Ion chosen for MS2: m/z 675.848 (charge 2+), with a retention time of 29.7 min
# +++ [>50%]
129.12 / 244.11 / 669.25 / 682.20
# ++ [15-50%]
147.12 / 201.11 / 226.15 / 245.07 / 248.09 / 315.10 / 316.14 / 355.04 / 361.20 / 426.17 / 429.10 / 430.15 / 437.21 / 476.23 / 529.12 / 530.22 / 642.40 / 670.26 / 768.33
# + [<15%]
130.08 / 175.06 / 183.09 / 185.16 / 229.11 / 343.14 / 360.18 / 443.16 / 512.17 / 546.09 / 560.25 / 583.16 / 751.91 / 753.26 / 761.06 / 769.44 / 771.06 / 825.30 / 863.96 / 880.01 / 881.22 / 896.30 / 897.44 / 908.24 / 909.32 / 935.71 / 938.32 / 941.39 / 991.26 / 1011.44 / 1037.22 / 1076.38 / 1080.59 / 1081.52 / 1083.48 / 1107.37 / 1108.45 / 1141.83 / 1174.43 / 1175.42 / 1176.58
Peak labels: 129.12 = y_1-H2O, 147.12 = y_1, 183.09 = a_2, 226.15 = y_2-H2O, 244.11 = y_2, 315.10 = y_3, 426.17 = y_4-NH3, 437.21 = b_4-H2O, 443.16 = y_4, 583.16 = b_5, 669.25 = y_6, 670.26 = y_6 M+1, 682.20 = b_6, 768.33 = y_7, 769.44 = y_7 M+1, 896.30 = y_8, 908.24 = b_8, 1011.44 = y_9, 1107.37 = b_10, 1108.45 = b_10 M+1
Leading candidate: (pyro)-QVEDKVPEQAPK, probability 0.99
Modifications: cyclisation to pyroglutamate on the N-terminus | Elemental formula: C59H95N15O21 | Calculated monoisotopic mass: 1349.6827 Da | Intensity explained: 53% | Backbone bonds with an ion: 8 of 11 | Protein match: Ubiquitin carboxyl-terminal hydrolase (usp14.S, Q641D7) | Residues: 374-385 | Protein's organism: Xenopus laevis | Precursor neutral mass: 1349.681 Da

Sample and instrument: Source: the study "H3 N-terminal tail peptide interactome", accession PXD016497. Sample organism: Xenopus laevis. Sample details: material: egg extract; extract: biotinylated H3.3 N-terminal tail peptide pull-down, streptavidin beads. The digest was prepared with trypsin. These are HCD spectra acquired on Orbitrap Fusion. Fragment tolerance: 0.5 m/z.